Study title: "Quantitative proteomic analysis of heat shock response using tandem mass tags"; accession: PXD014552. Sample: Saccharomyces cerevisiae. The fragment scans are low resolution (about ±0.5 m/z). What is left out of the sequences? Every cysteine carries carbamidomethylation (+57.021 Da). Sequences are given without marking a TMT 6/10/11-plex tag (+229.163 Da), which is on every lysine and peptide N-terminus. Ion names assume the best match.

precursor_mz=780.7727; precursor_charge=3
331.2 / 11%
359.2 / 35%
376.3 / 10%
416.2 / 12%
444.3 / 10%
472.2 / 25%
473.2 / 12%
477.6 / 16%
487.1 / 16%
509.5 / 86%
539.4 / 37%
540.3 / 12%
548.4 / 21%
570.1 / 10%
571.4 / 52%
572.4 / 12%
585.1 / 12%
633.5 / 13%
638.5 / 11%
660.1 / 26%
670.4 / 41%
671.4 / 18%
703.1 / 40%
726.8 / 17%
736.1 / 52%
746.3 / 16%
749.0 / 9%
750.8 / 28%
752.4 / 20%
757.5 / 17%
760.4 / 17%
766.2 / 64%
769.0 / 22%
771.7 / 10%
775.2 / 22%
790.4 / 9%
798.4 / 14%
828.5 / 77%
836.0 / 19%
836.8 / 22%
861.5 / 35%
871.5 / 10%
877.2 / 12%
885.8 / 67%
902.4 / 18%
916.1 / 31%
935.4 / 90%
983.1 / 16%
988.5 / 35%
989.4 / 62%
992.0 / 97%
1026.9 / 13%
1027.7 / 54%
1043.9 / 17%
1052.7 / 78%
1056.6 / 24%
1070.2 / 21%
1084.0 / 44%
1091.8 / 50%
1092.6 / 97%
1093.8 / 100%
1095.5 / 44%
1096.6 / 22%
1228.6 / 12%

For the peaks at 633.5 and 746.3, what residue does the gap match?
Gap: 112.8 | Match: leucine or isoleucine (L/I) | Residue mass: 113.1

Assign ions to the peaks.
633.5 y5; 746.3 y6 +L; 902.4 y7 +R; 836.0 y16²⁺; 885.8 y17²⁺ +V; 935.4 y18²⁺ +V; 992.0 y19²⁺ +I; 359.2 b1 +E; 472.2 b2 +I; 571.4 b3 +V; 670.4 b4 +V; 757.5 b5 +S; 871.5 b6 +N; 1228.6 b11; 798.4 b14²⁺ +PLR; 1026.9 b18²⁺; 1084.0 b19²⁺ +L; 331.2 a1; 444.3 a2; 572.4 b3 iso1; 671.4 b4 iso1

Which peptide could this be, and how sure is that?
EIVVSNTAGGAPLRLCANLR
Reliability: very strong, 99%
Could also be: none